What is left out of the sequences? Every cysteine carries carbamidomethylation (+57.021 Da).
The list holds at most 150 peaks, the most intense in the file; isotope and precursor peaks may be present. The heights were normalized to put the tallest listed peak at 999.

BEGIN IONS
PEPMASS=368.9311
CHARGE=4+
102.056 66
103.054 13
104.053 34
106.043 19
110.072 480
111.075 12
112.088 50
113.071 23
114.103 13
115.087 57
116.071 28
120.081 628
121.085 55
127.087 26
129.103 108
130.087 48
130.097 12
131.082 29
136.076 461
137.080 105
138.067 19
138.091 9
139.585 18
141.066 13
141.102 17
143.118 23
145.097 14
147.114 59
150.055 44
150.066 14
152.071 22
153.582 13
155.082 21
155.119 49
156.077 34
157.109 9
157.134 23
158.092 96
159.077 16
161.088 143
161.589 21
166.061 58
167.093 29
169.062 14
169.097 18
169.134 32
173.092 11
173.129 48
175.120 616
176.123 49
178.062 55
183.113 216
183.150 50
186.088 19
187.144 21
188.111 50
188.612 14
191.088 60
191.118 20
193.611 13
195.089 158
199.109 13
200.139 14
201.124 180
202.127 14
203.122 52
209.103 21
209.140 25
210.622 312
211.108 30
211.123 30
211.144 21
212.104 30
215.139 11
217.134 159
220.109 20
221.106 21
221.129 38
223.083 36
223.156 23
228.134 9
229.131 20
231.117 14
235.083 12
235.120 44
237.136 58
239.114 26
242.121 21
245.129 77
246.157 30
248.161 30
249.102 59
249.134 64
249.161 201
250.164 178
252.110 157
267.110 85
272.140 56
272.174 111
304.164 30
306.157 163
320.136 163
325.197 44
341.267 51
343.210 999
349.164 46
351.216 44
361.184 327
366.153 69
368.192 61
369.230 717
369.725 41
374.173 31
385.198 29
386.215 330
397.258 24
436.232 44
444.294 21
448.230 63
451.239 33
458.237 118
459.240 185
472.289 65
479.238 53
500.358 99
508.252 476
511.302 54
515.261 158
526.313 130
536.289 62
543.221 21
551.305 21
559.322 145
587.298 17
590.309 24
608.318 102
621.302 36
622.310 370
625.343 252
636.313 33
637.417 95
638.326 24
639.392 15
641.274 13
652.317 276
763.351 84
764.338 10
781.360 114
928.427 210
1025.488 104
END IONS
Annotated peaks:
y1 175.120
y3 386.215
y3(2+) 193.611
y4 515.261
y5 652.317
y6 781.360
y7 928.427
y8 1025.488
y10(4+) 306.157
b2 195.089
b3 252.110
b4 349.164
b5 448.230
y1-H2O 157.109
y1-NH3 158.092
y2-NH3 272.140
y6-H2O 763.351
y6-NH3 764.338
a2 167.093
internal-PFE 374.173
internal-FEHE 543.221
imm E 102.056
imm H 110.072
imm R-NH3 112.088
imm F 120.081
imm H isotope 111.075
imm F isotope 121.085
y1 isotope 176.123
Assignment: GHGPVPFEHEPNR (firm)
Mods: none
Calculated mass: 1471.6957 Da
Explained intensity: 30%
Cleavages seen: 10 of 12
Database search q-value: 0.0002
Residues the ladder does not order: G1-H2, P11-N12

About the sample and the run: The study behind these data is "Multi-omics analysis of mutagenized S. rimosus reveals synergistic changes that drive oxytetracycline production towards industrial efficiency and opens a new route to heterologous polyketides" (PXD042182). The sample originates from Streptomyces rimosus subsp. rimosus. Proteins were cut into peptides with trypsin. Instrument of acquisition: Q Exactive HF. Processing: isotope clusters collapsed and converted to charge 1; other peaks left as measured.